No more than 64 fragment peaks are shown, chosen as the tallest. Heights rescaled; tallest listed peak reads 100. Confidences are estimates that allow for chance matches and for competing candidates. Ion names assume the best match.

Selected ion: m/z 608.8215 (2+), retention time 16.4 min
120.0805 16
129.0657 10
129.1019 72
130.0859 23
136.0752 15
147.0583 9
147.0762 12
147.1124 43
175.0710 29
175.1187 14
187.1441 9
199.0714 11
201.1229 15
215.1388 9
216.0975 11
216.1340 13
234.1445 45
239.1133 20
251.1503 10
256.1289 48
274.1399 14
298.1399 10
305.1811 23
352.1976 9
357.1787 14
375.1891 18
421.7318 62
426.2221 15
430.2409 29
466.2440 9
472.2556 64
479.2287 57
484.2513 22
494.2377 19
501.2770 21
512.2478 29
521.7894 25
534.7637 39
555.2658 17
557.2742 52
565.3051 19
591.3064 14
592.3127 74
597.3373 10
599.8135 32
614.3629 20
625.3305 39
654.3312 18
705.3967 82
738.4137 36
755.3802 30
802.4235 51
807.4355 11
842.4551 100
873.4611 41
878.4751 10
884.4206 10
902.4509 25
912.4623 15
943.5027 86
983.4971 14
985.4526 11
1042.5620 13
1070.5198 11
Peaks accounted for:
y1+ +K	147.1124
y2+ +S	234.1445
y3+ +A	305.1811
y4+ +C(pam)	479.2287
y5+ +L	592.3127
y6+ +L	705.3967
y7+ +H	842.4551
y7++	421.7318
y8+ +T	943.5027
y8++	472.2556
y9+ +V	1042.5620
y9++	521.7894
y10++ +S	565.3051
b2+ +SS	175.0710
b3+ +V	274.1399
b4+ +T	375.1891
b5+ +H	512.2478
b6+ +L	625.3305
b7+ +L	738.4137
b8+ +C(pam)	912.4623
b9+ +A	983.4971
y1-H2O+	129.1019
y1-NH3+	130.0859
y2-H2O+	216.1340
b3-H2O+	256.1289
b4-H2O+	357.1787
b5-H2O+	494.2377
a2+	147.0762
a5+	484.2513
a6+	597.3373
precursor-H2O++	599.8135
internal VT	201.1229
internal TH	239.1133
internal HL	251.1503
internal THL	352.1976
Best hit: SSVTHLLC(pam)ASK
P(correct): 90%
Modifications: propionamide on C8
Elemental formula: C51H89N15O17S
Monoisotopic mass: 1215.6282 Da
Precursor error: +0.2 ppm
Intensity explained: 69%
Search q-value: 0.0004
Protein: Sodium-coupled neutral amino acid symporter 2 (SLC38A2, Q96QD8)
Position in protein: 396-406
Species: Homo sapiens
Neutral mass: 1215.628 Da
Order not shown by the fragments: none

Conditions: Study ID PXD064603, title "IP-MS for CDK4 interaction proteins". Organism(s): Homo sapiens. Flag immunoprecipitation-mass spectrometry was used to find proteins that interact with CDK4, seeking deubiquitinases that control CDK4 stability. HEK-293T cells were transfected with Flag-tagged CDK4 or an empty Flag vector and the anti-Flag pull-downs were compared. HEK-293T cells transfected with Flag-CDK4 or Flag empty vector for 48 h, NP-40 lysis, Flag M2-agarose immunoprecipitation, SDS-PAGE, in-gel digestion; Orbitrap Fusion Lumos LC-MS/MS. Sample details: strain: HEK-293T; material: cells; genotype: Flag empty vector; treatment: anti-Flag immunoprecipitation; time: 48 h after transfection; extract: Flag M2-agarose pull-down, SDS-PAGE. Enzyme used for proteolysis: trypsin. The peptide ions were fragmented by HCD; the mass spectrometer was Orbitrap Fusion Lumos.